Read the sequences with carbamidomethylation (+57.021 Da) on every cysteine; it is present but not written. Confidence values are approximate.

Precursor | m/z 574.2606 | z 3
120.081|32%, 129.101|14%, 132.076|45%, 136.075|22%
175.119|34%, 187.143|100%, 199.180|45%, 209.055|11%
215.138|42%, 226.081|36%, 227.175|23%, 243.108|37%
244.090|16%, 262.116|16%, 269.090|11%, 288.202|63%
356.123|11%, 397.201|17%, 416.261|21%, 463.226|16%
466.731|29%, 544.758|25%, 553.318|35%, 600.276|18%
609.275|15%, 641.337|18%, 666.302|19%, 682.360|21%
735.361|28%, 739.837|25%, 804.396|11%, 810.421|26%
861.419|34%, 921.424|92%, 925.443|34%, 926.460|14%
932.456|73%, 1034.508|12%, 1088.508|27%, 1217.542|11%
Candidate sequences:
1) NQFNEYDQEHQIR (confident)
Precursor error: -0.1 ppm
Intensity explained: 48%
Cleavages seen: 11 of 12
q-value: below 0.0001
Protein: Phosphomannomutase (100121864, A0A7M7G6T3)
Organism: Nasonia vitripennis
Measured neutral mass: 1719.760 Da
Stretches of unproven order: N1-Q2
What each peak is: 175.119 = y1 +R; 288.202 = y2 +I; 416.261 = y3 +Q; 553.318 = y4 +H; 682.360 = y5 +E; 810.421 = y6 +Q; 925.443 = y7 +D; 463.226 = y7(2+); 1088.508 = y8 +Y; 544.758 = y8(2+); 1217.542 = y9 +E; 609.275 = y9(2+); 666.302 = y10(2+) +N; 739.837 = y11(2+) +F; 243.108 = b2 +NQ; 397.201 = y6-NH3(2+); 600.276 = y9-H2O(2+); 226.081 = b2-NH3; 244.090 = NE internal; 262.116 = FN internal; 120.081 = Imm-F; 136.075 = Imm-Y
Apparently also in the isolation window: TLAGYTHDLR, 2+, precursor 573.80. Ions: 215.138 = b2; 641.337 = y5; 804.396 = y6; 861.419 = y7; 932.456 = y8

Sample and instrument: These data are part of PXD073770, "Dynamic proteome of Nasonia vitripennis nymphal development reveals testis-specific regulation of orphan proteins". Sample origin: Nasonia vitripennis. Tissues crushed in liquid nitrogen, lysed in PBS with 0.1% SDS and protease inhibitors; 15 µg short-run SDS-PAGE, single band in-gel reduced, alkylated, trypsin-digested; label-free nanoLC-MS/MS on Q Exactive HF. enzyme=trypsin. Spectra were acquired on Q Exactive HF.